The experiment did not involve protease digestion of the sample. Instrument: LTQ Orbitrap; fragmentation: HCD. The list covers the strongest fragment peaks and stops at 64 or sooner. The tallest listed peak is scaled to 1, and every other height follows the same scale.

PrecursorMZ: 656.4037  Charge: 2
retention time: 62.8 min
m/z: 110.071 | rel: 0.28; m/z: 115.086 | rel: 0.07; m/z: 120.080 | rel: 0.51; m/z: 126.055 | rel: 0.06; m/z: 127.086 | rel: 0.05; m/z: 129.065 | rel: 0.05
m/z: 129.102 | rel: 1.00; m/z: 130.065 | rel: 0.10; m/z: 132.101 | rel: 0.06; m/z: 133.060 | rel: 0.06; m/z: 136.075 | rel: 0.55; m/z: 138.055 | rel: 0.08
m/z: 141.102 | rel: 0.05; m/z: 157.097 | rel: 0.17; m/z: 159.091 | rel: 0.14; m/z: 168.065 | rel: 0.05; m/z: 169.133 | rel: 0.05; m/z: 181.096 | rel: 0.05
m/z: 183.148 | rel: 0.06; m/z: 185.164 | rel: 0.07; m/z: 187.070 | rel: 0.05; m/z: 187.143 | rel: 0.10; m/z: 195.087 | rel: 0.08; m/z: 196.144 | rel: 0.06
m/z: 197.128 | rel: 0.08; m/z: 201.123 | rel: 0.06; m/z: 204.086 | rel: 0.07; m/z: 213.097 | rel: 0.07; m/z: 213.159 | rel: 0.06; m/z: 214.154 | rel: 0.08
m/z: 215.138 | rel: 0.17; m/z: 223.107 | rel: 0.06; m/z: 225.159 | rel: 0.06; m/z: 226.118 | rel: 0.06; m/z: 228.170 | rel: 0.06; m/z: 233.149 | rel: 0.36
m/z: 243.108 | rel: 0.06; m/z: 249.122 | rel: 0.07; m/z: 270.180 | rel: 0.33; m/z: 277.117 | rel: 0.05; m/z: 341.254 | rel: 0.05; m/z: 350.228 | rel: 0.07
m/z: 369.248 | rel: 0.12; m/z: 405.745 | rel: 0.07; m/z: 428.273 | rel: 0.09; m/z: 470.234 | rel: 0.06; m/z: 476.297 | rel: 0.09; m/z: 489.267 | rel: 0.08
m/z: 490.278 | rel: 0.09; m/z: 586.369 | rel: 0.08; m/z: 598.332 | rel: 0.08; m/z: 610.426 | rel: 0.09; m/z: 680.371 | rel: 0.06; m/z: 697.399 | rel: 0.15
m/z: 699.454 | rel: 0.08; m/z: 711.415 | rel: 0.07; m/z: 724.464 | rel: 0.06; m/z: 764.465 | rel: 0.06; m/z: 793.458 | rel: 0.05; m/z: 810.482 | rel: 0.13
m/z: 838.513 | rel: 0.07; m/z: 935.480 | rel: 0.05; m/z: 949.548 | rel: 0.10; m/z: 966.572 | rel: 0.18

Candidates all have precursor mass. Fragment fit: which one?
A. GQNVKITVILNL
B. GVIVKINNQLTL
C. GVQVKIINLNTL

GVIVKINNQLTL, option B.

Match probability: 99%
Interpreted peaks: a2 (129.102), y2 (233.149), b3 (270.180), b9 (966.572), b2 (157.097), y2-H2O (215.138), b4 (369.248), b9-NH3 (949.548), b6 (610.426), b8 (838.513), b7 (724.464), int. INNQ (470.234), y1 (132.101), a4 (341.254)